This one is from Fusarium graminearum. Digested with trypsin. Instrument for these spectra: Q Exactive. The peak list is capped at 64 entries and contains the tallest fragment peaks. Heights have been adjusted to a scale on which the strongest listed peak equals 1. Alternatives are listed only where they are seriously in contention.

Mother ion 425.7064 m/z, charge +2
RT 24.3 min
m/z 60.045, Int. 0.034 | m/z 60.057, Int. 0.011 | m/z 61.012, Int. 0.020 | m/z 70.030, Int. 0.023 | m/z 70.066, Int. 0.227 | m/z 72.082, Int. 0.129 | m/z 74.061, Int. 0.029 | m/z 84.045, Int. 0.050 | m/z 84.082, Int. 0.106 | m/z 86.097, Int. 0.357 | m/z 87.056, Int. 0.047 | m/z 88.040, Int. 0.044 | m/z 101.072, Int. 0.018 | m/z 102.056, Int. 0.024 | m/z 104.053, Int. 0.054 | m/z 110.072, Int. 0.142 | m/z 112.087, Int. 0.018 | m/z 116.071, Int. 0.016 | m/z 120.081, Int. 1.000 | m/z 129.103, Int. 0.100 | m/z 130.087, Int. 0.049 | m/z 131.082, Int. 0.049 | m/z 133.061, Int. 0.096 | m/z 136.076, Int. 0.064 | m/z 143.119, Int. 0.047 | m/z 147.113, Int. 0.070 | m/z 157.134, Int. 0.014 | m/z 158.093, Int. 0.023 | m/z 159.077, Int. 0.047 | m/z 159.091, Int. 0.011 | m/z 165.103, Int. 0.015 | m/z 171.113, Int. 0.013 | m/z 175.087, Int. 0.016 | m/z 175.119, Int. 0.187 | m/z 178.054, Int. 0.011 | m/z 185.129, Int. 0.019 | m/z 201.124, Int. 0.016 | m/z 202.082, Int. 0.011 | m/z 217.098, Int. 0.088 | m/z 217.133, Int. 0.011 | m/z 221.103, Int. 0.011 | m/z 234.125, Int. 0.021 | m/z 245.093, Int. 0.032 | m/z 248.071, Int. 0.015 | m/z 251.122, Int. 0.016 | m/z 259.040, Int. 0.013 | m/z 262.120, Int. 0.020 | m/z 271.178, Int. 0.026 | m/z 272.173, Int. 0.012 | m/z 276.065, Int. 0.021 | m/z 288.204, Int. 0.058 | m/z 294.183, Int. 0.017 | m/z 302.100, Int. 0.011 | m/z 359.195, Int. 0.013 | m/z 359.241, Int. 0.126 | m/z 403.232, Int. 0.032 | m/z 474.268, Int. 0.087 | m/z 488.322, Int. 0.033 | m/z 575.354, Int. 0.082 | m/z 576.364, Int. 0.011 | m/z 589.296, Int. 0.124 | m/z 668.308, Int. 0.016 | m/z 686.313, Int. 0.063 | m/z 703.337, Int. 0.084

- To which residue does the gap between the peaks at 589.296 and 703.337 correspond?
  The gap is 114.041, which matches asparagine (N), residue mass 114.043.

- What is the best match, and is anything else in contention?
  #1 FNDDALR - 99%

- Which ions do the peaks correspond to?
  m/z 175.119: y1
m/z 288.204: y2
m/z 359.241: y3
m/z 474.268: y4
m/z 589.296: y5
m/z 703.337: y6
m/z 262.120: b2
m/z 158.093: y1-NH3
m/z 271.178: y2-NH3
m/z 686.313: y6-NH3
m/z 245.093: b2-NH3
m/z 234.125: a2
m/z 157.134: internal-AL-CO
m/z 185.129: internal-AL
m/z 302.100: internal-DDA
m/z 86.097: imm. L/I
m/z 87.056: imm. N
m/z 88.040: imm. D
m/z 112.087: imm. R-NH3
m/z 120.081: imm. F

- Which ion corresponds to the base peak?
  m/z 120.081, ion imm. F, the immonium ion of phenylalanine.

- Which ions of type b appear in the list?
  b2.

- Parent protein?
  Uncharacterized protein (MDCFG202_LOCUS21, A0A8H3Q9G8, Gibberella zeae), residues 489 to 495; number of other genes with the same peptide: 1.

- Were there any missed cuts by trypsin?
  No missed cleavages.